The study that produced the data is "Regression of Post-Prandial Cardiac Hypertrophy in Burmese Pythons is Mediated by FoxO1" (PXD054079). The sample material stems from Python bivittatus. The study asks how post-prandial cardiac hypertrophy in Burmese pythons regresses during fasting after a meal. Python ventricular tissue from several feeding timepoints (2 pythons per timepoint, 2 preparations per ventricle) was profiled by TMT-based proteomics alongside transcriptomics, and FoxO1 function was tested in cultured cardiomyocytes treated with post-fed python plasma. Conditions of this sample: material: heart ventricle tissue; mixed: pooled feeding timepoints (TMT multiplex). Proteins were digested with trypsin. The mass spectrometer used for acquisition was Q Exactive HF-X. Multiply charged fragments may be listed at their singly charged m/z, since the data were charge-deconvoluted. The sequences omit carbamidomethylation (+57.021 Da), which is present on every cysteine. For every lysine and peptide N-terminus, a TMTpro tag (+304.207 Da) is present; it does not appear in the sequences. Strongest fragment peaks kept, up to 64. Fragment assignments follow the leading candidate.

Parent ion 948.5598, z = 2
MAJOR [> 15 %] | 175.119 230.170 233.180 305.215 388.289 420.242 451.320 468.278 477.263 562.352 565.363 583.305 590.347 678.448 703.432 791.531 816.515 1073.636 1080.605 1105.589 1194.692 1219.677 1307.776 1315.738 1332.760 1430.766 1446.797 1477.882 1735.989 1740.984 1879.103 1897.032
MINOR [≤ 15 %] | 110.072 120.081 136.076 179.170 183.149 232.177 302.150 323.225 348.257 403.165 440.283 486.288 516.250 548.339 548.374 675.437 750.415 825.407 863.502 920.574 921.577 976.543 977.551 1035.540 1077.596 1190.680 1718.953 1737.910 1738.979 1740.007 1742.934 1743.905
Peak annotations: whole tag 305.215, internal LCE 403.165, b1 420.242, y1 451.320, b2 477.263, internal ILCE 516.250, y2-NH3 548.339, a3 562.352, y2 565.363, b3 590.347, a4 675.437, y3 678.448, b4 703.432, y4 791.531, b5 816.515, y5 920.574, b6 976.543, a7 1077.596, y6 1080.605, b7 1105.589
Peptide: DGIILCELINK
Reliability: confident, 99%
Modifications: only the fixed ones
Precursor mass error: +0.2 ppm
Bond coverage: 10 of 10
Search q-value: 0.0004
Organism: Python bivittatus
Neutral mass: 1895.105 Da